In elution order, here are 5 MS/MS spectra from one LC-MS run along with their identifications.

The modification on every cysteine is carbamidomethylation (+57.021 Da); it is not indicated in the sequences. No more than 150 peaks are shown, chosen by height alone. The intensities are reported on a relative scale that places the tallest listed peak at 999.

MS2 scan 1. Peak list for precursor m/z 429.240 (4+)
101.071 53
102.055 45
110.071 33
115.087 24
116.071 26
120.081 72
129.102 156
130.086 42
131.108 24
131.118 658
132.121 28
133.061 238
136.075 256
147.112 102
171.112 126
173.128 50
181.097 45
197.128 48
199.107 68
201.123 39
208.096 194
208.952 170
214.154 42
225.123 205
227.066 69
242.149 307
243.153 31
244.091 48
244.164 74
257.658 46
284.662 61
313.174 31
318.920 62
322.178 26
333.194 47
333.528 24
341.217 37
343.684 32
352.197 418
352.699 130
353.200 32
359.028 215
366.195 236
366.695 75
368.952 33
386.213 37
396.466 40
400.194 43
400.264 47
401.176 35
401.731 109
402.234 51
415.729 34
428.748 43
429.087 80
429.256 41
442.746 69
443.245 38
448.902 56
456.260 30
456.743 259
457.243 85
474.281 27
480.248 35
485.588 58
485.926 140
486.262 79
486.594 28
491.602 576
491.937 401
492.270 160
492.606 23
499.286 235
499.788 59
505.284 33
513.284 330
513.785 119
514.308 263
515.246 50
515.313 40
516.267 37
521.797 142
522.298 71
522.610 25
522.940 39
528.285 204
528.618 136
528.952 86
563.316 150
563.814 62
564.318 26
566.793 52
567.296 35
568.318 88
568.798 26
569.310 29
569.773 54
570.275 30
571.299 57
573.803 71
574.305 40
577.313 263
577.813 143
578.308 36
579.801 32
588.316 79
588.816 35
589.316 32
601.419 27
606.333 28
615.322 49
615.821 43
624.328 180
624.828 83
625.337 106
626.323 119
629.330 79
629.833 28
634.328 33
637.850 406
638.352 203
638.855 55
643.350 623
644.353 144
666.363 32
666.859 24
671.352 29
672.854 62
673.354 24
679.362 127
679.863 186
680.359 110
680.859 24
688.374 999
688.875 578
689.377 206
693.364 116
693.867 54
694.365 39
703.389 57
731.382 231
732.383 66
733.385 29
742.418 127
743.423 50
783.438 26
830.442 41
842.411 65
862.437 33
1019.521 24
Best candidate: LQPTVRNYVENRPK, probability 0.99
Elemental formula: C75H124N24O22
Cleavages seen: 11 of 13
Residues whose order the peaks leave open: L1-Q2, N7-Y8
Ion assignments: y11++ 688.374 | y5+ 643.350 | y11++ M+1 688.875 | y12+++ 491.602 | y10++ 637.850 | y12+++ M+1 491.937 | b2+ 242.149 | y4+ 514.308 | immonium Y 136.075 | int PTVRNY 731.382 | y11++ M+2 689.377 | b2-NH3+ 225.123 | y10++ M+1 638.352 | y11-NH3++ 679.863 | y12+++ M+2 492.270 | y1-H2O+ 129.102 | y5+ M+1 644.353 | y6+ 742.418 | y11-H2O++ 679.362 | int PT-CO 171.112 | y5-NH3+ 626.323 | y11-NH3++ M+1 680.359 | y1+ 147.112 | int PTVRN 568.318 | y10-NH3++ 629.330 | y9++ 588.316 | y2+ 244.164 | int PT 199.107 | int PTVRNY M+1 732.383 | y10++ M+2 638.855 | immonium Q 101.071 | int TV-CO 173.128 | y6+ M+1 743.423 | int EN 244.091 | y3+ 400.264 | y4++ 257.658 | immonium E 102.055 | int PT-H2O 181.097 | int ENR 400.194 | a2+ 214.154 | y1-NH3+ 130.086 | y4+ M+1 515.313 | int TV 201.123 | y9++ M+1 588.816 | y12++++ 368.952 | y9++ M+2 589.316 | y9-NH3++ 579.801 | y5-H2O++ 313.174 | b2+ M+1 243.153 | int PTVRNY M+2 733.385 | y10-NH3++ M+1 629.833 | y5++ 322.178 | y8+ 1019.521 | y11-NH3++ M+2 680.859 | y12+++ M+3 492.606

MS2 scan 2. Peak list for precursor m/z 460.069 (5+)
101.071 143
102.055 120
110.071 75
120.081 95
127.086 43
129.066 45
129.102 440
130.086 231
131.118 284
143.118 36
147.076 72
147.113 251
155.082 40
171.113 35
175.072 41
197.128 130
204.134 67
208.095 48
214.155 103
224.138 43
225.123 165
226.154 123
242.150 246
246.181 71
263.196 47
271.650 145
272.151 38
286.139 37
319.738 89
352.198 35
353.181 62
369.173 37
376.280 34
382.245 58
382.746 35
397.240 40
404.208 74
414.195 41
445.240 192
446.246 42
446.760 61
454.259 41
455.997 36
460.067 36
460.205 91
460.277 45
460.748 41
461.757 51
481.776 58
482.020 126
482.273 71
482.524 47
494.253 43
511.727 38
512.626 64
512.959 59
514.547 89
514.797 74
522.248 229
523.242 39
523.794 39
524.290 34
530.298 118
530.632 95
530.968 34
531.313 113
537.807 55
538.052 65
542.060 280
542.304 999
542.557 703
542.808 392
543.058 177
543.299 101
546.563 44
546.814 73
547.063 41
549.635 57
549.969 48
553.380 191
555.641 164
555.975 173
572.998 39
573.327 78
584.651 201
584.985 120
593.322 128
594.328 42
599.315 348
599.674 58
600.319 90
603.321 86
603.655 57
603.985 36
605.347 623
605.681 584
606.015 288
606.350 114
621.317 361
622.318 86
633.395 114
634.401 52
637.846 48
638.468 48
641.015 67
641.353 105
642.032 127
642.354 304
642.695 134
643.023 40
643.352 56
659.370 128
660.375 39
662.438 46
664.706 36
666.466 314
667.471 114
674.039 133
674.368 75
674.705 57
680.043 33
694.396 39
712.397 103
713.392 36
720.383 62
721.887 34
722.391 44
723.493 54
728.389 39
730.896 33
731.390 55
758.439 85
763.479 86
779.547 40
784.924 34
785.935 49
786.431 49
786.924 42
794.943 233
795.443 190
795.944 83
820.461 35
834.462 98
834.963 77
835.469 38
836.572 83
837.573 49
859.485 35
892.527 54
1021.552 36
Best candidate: LQLQPKPRSGAVEETFRIVK, probability 0.99
Elemental formula: C103H174N30O29
Cleavages seen: 9 of 19
Taxon: Homo sapiens
Residues whose order the peaks leave open: L1-Q2, L3-Q4, P7-E13, F16-I18
Ion assignments: y16+++ 605.347 | y16+++ M+1 605.681 | y1-H2O+ 129.102 | y16+++ M+2 606.015 | y1+ 147.113 | b2+ 242.150 | y14++ 794.943 | y1-NH3+ 130.086 | y14++ M+1 795.443 | b2-NH3+ 225.123 | immonium Q 101.071 | immonium E 102.055 | y14+++ 530.298 | y16+++ M+3 606.350 | a2+ 214.155 | y14+++ M+1 530.632 | immonium F 120.081 | y6+ 763.479 | y14++ M+2 795.944 | y15+++ M+1 573.327 | y2+ 246.181 | y7++ 446.760 | y6++ 382.245 | y7+ 892.527 | y14-H2O++ M+1 786.431 | y14-H2O++ 785.935 | y5+ 662.438 | b2-H2O+ 224.138 | y15+++ 572.998 | p^5 460.067 | y6++ M+1 382.746 | y14+++ M+2 530.968
Looks chimeric with: LLRAVILGPPGSGK [z=3] - y2+ 204.134 | y5+ 445.240 | b5+ 553.380 | y7+ 599.315 | b6+ 666.466 | y8+ 712.397 | b7+ 779.547 | b8+ 836.572

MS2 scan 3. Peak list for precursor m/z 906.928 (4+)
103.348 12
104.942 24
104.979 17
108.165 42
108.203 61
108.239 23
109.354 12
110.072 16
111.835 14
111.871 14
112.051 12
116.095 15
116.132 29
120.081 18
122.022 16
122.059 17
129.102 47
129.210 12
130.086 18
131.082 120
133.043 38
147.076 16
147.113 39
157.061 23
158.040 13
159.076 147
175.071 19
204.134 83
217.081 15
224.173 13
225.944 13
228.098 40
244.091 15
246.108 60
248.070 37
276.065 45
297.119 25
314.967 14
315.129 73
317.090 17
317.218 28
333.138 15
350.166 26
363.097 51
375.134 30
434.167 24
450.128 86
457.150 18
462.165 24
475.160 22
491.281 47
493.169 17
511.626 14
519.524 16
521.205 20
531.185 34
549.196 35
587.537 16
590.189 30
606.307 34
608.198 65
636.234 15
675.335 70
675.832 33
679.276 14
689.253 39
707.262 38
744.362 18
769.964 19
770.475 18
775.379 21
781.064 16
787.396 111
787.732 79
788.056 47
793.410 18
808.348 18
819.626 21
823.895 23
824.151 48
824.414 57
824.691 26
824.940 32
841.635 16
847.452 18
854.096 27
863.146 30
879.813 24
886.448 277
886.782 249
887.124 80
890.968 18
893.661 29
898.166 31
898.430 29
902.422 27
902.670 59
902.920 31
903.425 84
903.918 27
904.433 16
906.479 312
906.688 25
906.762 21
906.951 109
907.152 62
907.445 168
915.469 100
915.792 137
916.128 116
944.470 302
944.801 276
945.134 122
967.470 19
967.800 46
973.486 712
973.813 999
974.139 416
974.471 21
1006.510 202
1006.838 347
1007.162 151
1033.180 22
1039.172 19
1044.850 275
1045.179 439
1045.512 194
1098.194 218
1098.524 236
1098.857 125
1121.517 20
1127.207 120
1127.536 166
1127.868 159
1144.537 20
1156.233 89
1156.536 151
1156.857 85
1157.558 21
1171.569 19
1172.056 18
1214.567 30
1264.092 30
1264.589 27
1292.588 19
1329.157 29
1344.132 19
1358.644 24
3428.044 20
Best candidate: SASSCDVSSSPSLPSRTLPTEEVRSQASDDSSLGK, probability 0.99
Elemental formula: C145H242N44O62S
Cleavages seen: 18 of 34
Taxon: Homo sapiens
Residues whose order the peaks leave open: S1-A2, S12-L13, P14-L18, P19-E22, V23-D29
Ion assignments: y28+++ M+1 973.813 | y28+++ 973.486 | y30+++ M+1 1045.179 | y28+++ M+2 974.139 | y29+++ M+1 1006.838 | y27+++ 944.470 | y25+++ 886.448 | y27+++ M+1 944.801 | y30+++ 1044.850 | y25+++ M+1 886.782 | y31+++ M+1 1098.524 | y31+++ 1098.194 | y29+++ 1006.510 | y30+++ M+2 1045.512 | y32+++ M+1 1127.536 | y32+++ M+2 1127.868 | b2+ 159.076 | y31+++ M+2 1098.857 | y27+++ M+2 945.134 | a2+ 131.082 | y32+++ 1127.207 | y22+++ 787.396 | y26+++ 915.469 | int SSCD 450.128 | y17++ 903.425 | y2+ 204.134 | y25+++ M+2 887.124 | y22+++ M+1 787.732 | b4-H2O+ 315.129 | y13++ 675.335 | b6+ 608.198 | b3+ 246.108 | p-NH3++++ 902.670 | int SCD 363.097 | y1-H2O+ 129.102 | y5+ 491.281 | int CD 276.065 | b3-H2O+ 228.098 | b7-H2O+ 689.253 | y1+ 147.113 | b7+ 707.262 | immonium C(cam) 133.043 | int SC 248.070 | y6+ 606.307 | y13++ M+1 675.832 | p-NH3++++ M+1 902.920 | int CDV 375.134 | b6-H2O+ 590.189 | y25++ 1329.157 | y3+ 317.218 | p-H2O++++ 902.422 | y24+++ 854.096 | int SCDV 462.165 | int SS-H2O 157.061 | b5-H2O+ 475.160 | y28+++ M+3 974.471 | int SS 175.071 | y22-H2O++ 1171.569 | y22-NH3++ 1172.056 | y1-NH3+ 130.086 | b5+ 493.169 | int SS-CO 147.076 | b4+ 333.138

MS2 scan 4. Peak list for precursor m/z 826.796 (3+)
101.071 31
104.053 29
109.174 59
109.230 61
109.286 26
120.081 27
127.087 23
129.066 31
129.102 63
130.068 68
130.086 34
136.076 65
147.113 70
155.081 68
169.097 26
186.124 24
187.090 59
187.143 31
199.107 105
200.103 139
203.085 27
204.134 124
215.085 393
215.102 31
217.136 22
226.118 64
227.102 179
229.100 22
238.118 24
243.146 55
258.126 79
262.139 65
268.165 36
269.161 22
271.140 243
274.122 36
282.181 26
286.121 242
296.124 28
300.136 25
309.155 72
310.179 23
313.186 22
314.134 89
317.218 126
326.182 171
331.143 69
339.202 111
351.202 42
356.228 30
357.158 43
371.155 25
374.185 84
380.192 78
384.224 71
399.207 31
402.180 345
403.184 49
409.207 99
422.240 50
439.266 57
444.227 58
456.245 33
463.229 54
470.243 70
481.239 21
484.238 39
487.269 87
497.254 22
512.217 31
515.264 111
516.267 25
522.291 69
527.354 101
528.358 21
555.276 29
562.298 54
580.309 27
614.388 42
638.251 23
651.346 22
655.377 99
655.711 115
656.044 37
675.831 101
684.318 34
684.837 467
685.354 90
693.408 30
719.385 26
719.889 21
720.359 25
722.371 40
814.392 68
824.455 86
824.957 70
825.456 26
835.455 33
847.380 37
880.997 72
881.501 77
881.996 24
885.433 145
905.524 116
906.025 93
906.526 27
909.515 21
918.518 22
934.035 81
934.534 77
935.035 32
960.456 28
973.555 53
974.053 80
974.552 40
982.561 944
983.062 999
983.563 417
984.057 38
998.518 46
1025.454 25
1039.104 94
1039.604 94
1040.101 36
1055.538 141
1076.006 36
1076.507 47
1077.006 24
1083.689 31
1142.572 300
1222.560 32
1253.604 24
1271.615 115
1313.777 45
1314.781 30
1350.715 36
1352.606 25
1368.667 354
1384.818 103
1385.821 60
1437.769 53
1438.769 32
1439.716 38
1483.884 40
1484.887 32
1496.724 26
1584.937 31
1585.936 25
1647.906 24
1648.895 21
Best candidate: GAAAMIPGPQTVATEIRSLSPIIGK, probability 0.99
Elemental formula: C109H188N30O33S
Cleavages seen: 17 of 24
Taxon: Homo sapiens
Residues whose order the peaks leave open: G1-A2, P9-Q10, T14-E15, I16-L19, P21-I22
Ion assignments: y19++ M+1 983.062 | y19++ 982.561 | y19++ M+2 983.563 | b5+ 402.180 | b4+ 271.140 | b3+ 200.103 | y3+ 317.218 | y2+ 204.134 | y17++ 905.524 | b6+ 515.264 | y13+ 1384.818 | y5+ 527.354 | y20++ 1039.104 | y20++ M+1 1039.604 | y17++ M+1 906.025 | a6+ 487.269 | a5+ 374.185 | y18++ 934.035 | y19-NH3++ 974.053 | int PGPQ 380.192 | y18++ M+1 934.534 | y1+ 147.113 | y1-H2O+ 129.102 | y13+ M+1 1385.821 | a4+ 243.146 | y19-H2O++ 973.555 | b5+ M+1 403.184 | y12+ 1313.777 | y6+ 614.388 | y19-NH3++ M+1 974.552 | y14+ 1483.884 | y19++ M+3 984.057 | y20++ M+2 1040.101 | int IPG 268.165 | int AAM 274.122 | y1-NH3+ 130.086 | y18++ M+2 935.035 | y14+ M+1 1484.887 | b2+ 129.066 | a2+ 101.071 | int MIPG 399.207 | y10+ 1083.689 | y15+ 1584.937 | y12+ M+1 1314.781 | immonium M 104.053 | int PGPQTV 580.309 | y17++ M+2 906.526 | b6+ M+1 516.267 | y15+ M+1 1585.936 | y2-H2O+ 186.124 | b6-H2O+ 497.254 | y5+ M+1 528.358 | int PGPQT 481.239

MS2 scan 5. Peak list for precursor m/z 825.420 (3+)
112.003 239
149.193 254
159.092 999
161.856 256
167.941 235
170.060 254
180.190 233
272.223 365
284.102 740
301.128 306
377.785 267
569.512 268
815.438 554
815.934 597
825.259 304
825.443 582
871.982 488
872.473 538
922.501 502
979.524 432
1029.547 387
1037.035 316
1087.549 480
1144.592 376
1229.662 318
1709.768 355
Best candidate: WNTDNTLGTEITVEDQLARGLK, probability 0.90
Elemental formula: C106H172N30O38
Cleavages seen: 9 of 21
Taxon: Homo sapiens
Residues whose order the peaks leave open: G8-I11, T12-V13, E14-K22
Ion assignments: immonium W 159.092 | b2-NH3+ 284.102 | y15++ M+1 815.934 | y15++ 815.438 | y17++ 922.501 | y16++ 871.982 | y20++ 1087.549 | y18++ 979.524 | y9+ 1029.547 | y21++ 1144.592 | y11+ 1229.662 | y19++ 1037.035 | b2+ 301.128

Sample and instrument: Derived from Homo sapiens. Conditions of this sample: material: brain; extract: sarkosyl-insoluble fraction; clinical group: Parkinson's disease; method: label-free LC-MS/MS, Q Exactive Plus. The digest was prepared with trypsin. Fragmented by HCD.